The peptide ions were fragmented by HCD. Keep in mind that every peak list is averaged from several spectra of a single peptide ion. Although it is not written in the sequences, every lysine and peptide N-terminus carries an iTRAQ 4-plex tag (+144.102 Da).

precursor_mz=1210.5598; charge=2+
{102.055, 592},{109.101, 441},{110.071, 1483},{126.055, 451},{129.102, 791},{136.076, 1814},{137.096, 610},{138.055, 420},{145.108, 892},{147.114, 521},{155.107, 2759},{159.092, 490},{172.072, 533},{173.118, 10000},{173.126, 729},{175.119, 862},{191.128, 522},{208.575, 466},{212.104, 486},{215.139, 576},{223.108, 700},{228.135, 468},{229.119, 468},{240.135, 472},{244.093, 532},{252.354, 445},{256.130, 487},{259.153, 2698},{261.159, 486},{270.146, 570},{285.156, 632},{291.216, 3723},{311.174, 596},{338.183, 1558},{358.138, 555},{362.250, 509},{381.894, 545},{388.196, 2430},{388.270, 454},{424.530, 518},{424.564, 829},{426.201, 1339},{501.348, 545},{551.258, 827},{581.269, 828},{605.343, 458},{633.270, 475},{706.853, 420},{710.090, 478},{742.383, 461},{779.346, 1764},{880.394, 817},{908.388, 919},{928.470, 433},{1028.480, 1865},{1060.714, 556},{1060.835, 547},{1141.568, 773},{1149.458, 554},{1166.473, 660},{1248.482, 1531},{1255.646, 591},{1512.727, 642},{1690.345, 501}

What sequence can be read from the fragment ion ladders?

The precursor m/z of 1210.5598 at charge 2+ translates to a neutral mass of 2419.105 Da.

y series from the C-terminal end, starting value H2O + H+ (19.018):
y1 175.119: +156.101 = R
y2 338.183: +163.064 = Y
y4 581.269: +243.086 = possibly D + Q, or E + N, or G + W
y(n) 1028.480: +447.211 = an open gap
y(n) 1141.568: +113.088 = L/I
y(n) 1512.727: +371.159 = an open gap
Final y -> MH+: 907.39 = an open gap

b-ion series, N-terminus onward, starting at 1.007 (a proton):
b1 259.153: +258.146 = N with the terminal +144.10
b2 388.196: +129.043 = E
b3 551.258: +163.062 = Y
b5 779.346: +228.088 = possibly M + P, or N + N
b6 908.388: +129.042 = E
b8 1166.473: +258.085 = perhaps E + E

b 1166.473 plus y 1141.568 differs from the neutral mass plus two protons by 113.08 = L/I

That gives NEY{228.088}E{258.085}LL{447.211}{243.086}YR; these steps do not settle the rest. L is written for L/I.

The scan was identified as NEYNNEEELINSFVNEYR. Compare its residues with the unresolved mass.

Gap 228.088 -> NN (228.086)
Gap 258.085 -> EE (258.085)
Gap 447.211 -> NSFV (447.212)
Gap 243.086 -> NE (243.086)
Peptide mass: 2419.105 Da (calculated).

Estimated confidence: very high
Ion assignments: {"259.15": "b1", "388.20": "b2", "1028.48": "y8", "136.08": "Y immonium", "779.35": "b5", "338.18": "y2", "908.39": "b6", "145.11": "whole tag", "175.12": "y1", "581.27": "y4", "551.26": "b3", "880.39": "a6", "1141.57": "y9", "1166.47": "b8", "1512.73": "y12", "102.06": "E immonium", "358.14": "int NNE", "1149.46": "b8-NH3"}